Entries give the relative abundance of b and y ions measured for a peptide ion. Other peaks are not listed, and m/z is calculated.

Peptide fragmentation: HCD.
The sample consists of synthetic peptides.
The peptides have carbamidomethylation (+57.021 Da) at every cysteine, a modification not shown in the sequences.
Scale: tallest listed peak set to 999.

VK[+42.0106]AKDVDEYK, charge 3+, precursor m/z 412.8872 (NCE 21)
147.113  50 y1
235.160  20 b4++
270.181  160 b2
292.674  80 b5++
310.176  210 y2
327.161  20 y5++
341.218  30 b3
342.208  60 b6++
399.721  100 b7++
439.219  70 y3
448.722  50 y7++
464.243  110 b8++
484.240  649 y8++
545.774  20 b9++
554.246  230 y4
569.293  999 y9++
584.340  70 b5
653.314  60 y5
683.409  20 b6
768.341  120 y6
798.436  20 b7
927.478  40 b8

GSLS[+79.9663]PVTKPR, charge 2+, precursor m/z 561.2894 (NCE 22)
145.061  20 b2
175.119  70 y1
258.145  20 b3
272.172  589 y2
349.221  150 y6++
400.267  260 y3
425.143  200 b4
432.721  390 y7++
489.263  230 y8++
501.314  250 y4
532.779  150 y9++
600.383  60 y5
621.264  70 b6
697.436  999 y6
722.312  60 b7
850.407  230 b8
864.434  130 y7

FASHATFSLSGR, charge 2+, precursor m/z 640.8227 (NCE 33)
175.119  110 y1
219.113  150 b2
232.140  50 y2
306.145  20 b3
319.172  80 y3
425.198  90 b8++
432.257  60 y4
443.204  150 b4
488.254  539 y9++
514.241  180 b5
519.289  200 y5
531.770  350 y10++
567.289  160 y11++
615.289  60 b6
666.357  320 y6
762.357  20 b7
767.405  789 y7
838.442  999 y8
849.389  10 b8
962.473  10 b9
975.501  160 y9
1062.533  140 y10
1133.570  20 y11

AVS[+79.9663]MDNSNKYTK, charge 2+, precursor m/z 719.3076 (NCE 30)
147.113  539 y1
171.113  280 b2
248.160  689 y2
338.111  210 b3
411.224  430 y3
427.722  140 y7++
539.319  230 y4
550.756  120 y9++
634.255  170 y10++
740.394  330 y6
854.437  669 y7
969.464  999 y8
1100.504  450 y9
1267.502  110 y10

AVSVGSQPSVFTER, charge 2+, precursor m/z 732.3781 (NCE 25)
171.113  110 b2
175.119  20 y1
258.145  120 b3
304.162  20 y2
357.213  40 b4
405.209  50 y3
414.235  40 b5
418.219  10 y7++
482.248  10 y8++
501.267  20 b6
552.278  110 y4
554.275  20 y10++
603.809  110 y11++
629.325  100 b7
647.325  150 y12++
651.346  20 y5
738.378  30 y6
835.431  999 y7
963.489  120 y8
1050.521  150 y9
1107.543  440 y10
1206.611  40 y11
1293.643  80 y12

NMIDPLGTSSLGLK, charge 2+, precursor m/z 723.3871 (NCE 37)
147.113  70 y1
246.091  749 b2
260.197  40 y2
317.218  150 y3
359.175  270 b3
430.302  110 y4
474.202  30 b4
486.790  110 y10++
517.334  170 y5
604.366  160 y6
705.414  110 y7
762.436  480 y8
875.520  160 y9
972.572  999 y10
1087.599  280 y11
1200.683  80 y12

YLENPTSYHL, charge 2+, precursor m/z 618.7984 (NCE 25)
132.102  20 y1
269.161  140 y2
277.155  719 b2
359.182  110 y6++
406.197  250 b3
416.203  40 y7++
432.224  80 y3
480.725  50 y8++
519.256  130 y4
520.240  210 b4
537.267  70 y9++
553.251  50 b9++
617.293  10 b5
620.304  80 y5
717.357  999 y6
831.400  539 y7
960.442  969 y8
968.436  10 b8
1073.526  120 y9